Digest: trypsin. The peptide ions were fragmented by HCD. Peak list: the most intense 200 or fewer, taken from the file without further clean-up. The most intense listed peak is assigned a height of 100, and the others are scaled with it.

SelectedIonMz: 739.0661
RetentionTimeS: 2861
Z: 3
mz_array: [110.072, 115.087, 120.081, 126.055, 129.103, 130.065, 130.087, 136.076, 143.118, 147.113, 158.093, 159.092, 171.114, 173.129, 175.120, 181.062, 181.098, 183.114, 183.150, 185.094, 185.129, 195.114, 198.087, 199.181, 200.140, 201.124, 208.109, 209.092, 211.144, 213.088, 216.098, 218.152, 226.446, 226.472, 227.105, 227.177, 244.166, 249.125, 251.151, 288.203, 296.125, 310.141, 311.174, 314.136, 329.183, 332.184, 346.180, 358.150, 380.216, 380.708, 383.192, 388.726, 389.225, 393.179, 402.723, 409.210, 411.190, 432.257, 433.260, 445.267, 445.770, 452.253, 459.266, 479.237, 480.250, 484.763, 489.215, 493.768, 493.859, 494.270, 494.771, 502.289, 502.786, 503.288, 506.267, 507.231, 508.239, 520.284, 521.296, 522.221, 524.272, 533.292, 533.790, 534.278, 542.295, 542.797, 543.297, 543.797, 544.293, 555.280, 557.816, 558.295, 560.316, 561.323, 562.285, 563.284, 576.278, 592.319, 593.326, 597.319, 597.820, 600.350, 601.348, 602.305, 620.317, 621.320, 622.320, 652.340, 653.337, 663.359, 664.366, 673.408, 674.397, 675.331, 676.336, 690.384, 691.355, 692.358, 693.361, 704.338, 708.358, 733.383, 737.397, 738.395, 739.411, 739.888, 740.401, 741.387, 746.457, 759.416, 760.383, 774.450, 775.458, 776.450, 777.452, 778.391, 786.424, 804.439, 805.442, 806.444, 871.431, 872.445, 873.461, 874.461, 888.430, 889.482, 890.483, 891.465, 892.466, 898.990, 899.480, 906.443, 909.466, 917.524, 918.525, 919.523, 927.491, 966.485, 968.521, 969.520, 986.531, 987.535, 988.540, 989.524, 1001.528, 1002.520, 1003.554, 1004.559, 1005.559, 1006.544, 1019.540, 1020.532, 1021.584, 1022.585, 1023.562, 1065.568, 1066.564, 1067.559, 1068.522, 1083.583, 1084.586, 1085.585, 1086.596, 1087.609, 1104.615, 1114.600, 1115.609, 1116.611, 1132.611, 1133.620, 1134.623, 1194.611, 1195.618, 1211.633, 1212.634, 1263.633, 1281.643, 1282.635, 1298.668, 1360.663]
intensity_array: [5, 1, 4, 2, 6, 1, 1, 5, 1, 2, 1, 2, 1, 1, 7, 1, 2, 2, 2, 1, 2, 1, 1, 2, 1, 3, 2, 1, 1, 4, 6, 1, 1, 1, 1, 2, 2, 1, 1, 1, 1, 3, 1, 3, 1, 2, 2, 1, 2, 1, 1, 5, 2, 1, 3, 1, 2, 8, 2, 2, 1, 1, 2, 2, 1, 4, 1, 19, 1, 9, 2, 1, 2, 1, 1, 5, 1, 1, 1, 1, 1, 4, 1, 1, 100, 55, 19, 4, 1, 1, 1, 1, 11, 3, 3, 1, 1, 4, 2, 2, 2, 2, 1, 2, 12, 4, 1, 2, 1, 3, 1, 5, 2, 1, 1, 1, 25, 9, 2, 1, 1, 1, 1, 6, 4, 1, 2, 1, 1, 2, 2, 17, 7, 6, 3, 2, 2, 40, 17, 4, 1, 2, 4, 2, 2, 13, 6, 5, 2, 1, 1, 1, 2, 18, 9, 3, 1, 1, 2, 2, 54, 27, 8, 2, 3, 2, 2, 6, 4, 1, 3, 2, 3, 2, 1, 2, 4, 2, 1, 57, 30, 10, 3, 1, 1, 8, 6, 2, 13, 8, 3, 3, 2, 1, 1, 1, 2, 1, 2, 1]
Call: GGGPTHLAILSQPPDTIQGSLR 99%
Modified residues: none; Elemental formula: C96H159N29O31; Calculated mass: 2214.1757 Da; Precursor mass error: +0.4 ppm; Explained intensity: 82%; Bond coverage: 15 of 21; Observed mass: 2214.176 Da; Residues the ladder does not order: G1-H6, G19-S20
Peak labels: {"542.295": "y10++", "1083.583": "y10", "542.797": "y10++ iso1", "986.531": "y9", "804.439": "b9", "1084.586": "y10 iso1", "987.535": "y9 iso1", "691.355": "b8", "543.297": "y10++ iso2", "493.768": "y9++", "917.524": "b10", "805.442": "b9 iso1", "774.450": "y7", "1132.611": "b12", "889.482": "y8", "620.317": "b7", "560.316": "y5", "1085.585": "y10 iso2", "692.358": "b8 iso1", "494.270": "y9++ iso1", "918.525": "b10 iso1", "432.257": "y4", "988.540": "y9 iso2", "1133.620": "b12 iso1", "1114.600": "b12-H2O", "175.120": "y1", "775.458": "y7 iso1", "1004.559": "b11", "216.098": "internal-SQ", "1115.609": "b12-H2O iso1", "890.483": "y8 iso1", "507.231": "b6", "673.408": "y6", "110.072": "imm H", "1066.564": "y10-NH3", "806.444": "b9 iso2", "592.319": "a7", "621.320": "b7 iso1", "533.292": "y10-H2O++", "1005.559": "b11 iso1", "484.763": "y9-H2O++", "543.797": "y10++ iso3", "213.088": "internal-PD", "663.359": "a8", "310.141": "internal-PPD", "201.124": "internal-LS", "561.323": "y5 iso1", "1194.611": "y11-NH3", "1086.596": "y10 iso3", "314.136": "internal-PDT", "1134.623": "b12 iso2", "402.723": "b9++", "919.523": "b10 iso2", "183.114": "internal-LS-H2O", "199.181": "internal-IL-CO", "872.445": "y8-NH3", "494.771": "y9++ iso2", "693.361": "b8 iso2", "1065.568": "y10-H2O", "459.266": "b10++", "346.180": "b8++", "597.319": "y11-H2O++", "479.237": "a6", "1067.559": "y10-NH3 iso1", "969.520": "y9-H2O iso1", "968.521": "y9-H2O", "502.786": "b11++", "411.190": "internal-PPDT", "597.820": "y11-H2O++ iso1", "433.260": "y4 iso1", "1281.643": "y12-NH3", "185.129": "internal-LA", "1195.618": "y11-NH3 iso1", "602.305": "b7-H2O", "786.424": "b9-H2O", "1298.668": "y12", "227.177": "internal-IL", "1116.611": "b12-H2O iso2", "593.326": "a7 iso1", "533.790": "y10-H2O++ iso1", "503.288": "b11++ iso1", "524.272": "internal-PPDTI", "311.174": "internal-LSQ-H2O", "555.280": "internal-PDTIQ", "296.125": "internal-PDT-H2O", "185.094": "internal-PD-CO", "288.203": "y2", "329.183": "internal-LSQ", "173.129": "internal-LS-CO", "558.295": "b12-NH3++", "198.087": "internal-SQ-H2O", "195.114": "internal-PP", "733.383": "parent-NH3+++", "158.093": "y1-NH3", "622.320": "b7 iso2", "1212.634": "b13-NH3", "1211.633": "y11", "664.366": "a8 iso1", "508.239": "b6 iso1", "1104.615": "a12", "489.215": "b6-H2O", "251.151": "internal-HL"}